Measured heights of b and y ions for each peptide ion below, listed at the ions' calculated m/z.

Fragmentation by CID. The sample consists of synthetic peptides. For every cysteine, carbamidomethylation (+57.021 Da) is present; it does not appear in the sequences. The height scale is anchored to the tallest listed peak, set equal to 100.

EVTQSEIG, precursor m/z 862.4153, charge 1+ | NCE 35
330.166	2	b(3)
458.225	5	b(4)
533.257	3	y(5)
545.257	7	b(5)
634.304	11	y(6)
674.299	42	b(6)
787.383	100	b(7)

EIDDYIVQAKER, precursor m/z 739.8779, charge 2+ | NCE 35
304.162	4	y(2)
365.714	2	y(6)^2
422.256	1	y(7)^2
432.257	7	y(3)
473.188	3	b(4)
503.294	24	y(4)
561.301	18	y(9)^2
618.815	11	y(10)^2
631.352	23	y(5)
636.251	9	b(5)
675.357	8	y(11)^2
730.421	100	y(6)
749.335	2	b(6)
843.505	25	y(7)
848.404	3	b(7)
976.462	1	b(8)
1006.568	13	y(8)
1047.499	2	b(9)
1121.595	3	y(9)
1236.622	10	y(10)
1304.637	2	b(11)

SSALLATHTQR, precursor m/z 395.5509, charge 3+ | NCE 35
175.071	12	b(2)
246.108	3	b(3)
321.670	2	y(5)^2
357.188	8	y(6)^2
359.193	5	b(4)
404.225	2	y(3)
413.730	25	y(7)^2
470.272	30	y(8)^2
472.277	3	b(5)
505.791	100	y(9)^2
549.307	4	y(10)^2

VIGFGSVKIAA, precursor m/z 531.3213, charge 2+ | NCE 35
161.092	4	y(2)
213.160	20	b(2)
270.181	8	b(3)
274.176	4	y(3)
394.737	2	b(8)^2
396.734	2	y(8)^2
402.271	8	y(4)
417.250	14	b(4)
425.245	5	y(9)^2
451.279	7	b(9)^2
474.271	7	b(5)
481.787	8	y(10)^2
486.797	38	b(10)^2
501.340	11	y(5)
561.303	7	b(6)
588.372	9	y(6)
645.393	46	y(7)
660.372	9	b(7)
788.466	13	b(8)
792.461	10	y(8)
849.483	100	y(9)
901.551	30	b(9)
962.567	2	y(10)
972.588	8	b(10)

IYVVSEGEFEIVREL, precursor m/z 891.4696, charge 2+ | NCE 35
261.145	1	y(2)
277.155	11	b(2)
376.223	20	b(3)
417.246	80	y(3)
475.292	20	b(4)
516.314	68	y(4)
517.779	10	y(8)^2
562.324	4	b(5)
610.812	4	y(10)^2
629.398	48	y(5)
654.328	4	y(11)^2
691.366	19	b(6)
703.862	5	y(12)^2
748.388	12	b(7)
753.396	11	y(13)^2
758.441	42	y(6)
761.401	47	b(13)^2
825.922	100	b(14)^2
834.928	8	y(14)^2
877.430	13	b(8)
905.509	38	y(7)
1024.499	16	b(9)
1034.552	14	y(8)
1091.573	76	y(9)
1153.541	35	b(10)
1220.616	24	y(10)
1266.625	45	b(11)
1307.648	62	y(11)
1365.694	71	b(12)
1406.716	29	y(12)
1505.785	13	y(13)
1521.795	25	b(13)
1650.837	2	b(14)

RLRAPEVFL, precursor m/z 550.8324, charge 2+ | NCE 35
249.169	2	b(4)^2
270.192	3	b(2)
279.170	27	y(2)
297.695	4	b(5)^2
362.217	91	b(6)^2
378.239	1	y(3)
411.751	40	b(7)^2
426.294	12	b(3)
472.782	7	y(8)^2
485.285	100	b(8)^2
497.331	9	b(4)
604.334	12	y(5)
675.371	7	y(6)
723.426	2	b(6)
822.494	6	b(7)
831.472	5	y(7)
944.556	13	y(8)

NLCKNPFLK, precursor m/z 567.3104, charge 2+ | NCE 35
228.134	11	b(2)
260.197	11	y(2)
364.181	2	b(6)^2
388.165	22	b(3)
407.265	4	y(3)
437.716	4	b(7)^2
453.747	91	y(7)^2
494.258	4	b(8)^2
504.318	44	y(4)
510.289	51	y(8)^2
516.260	7	b(4)
618.361	51	y(5)
630.303	20	b(5)
746.456	49	y(6)
874.424	18	b(7)
906.487	100	y(7)
987.508	27	b(8)

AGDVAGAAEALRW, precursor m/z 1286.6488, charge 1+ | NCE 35
545.319	7	y(4)
742.337	1	b(9)
813.374	1	b(10)
816.436	2	y(7)
873.458	3	y(8)
926.458	2	b(11)
944.495	3	y(9)
1043.563	100	y(10)
1082.559	14	b(12)
1158.590	7	y(11)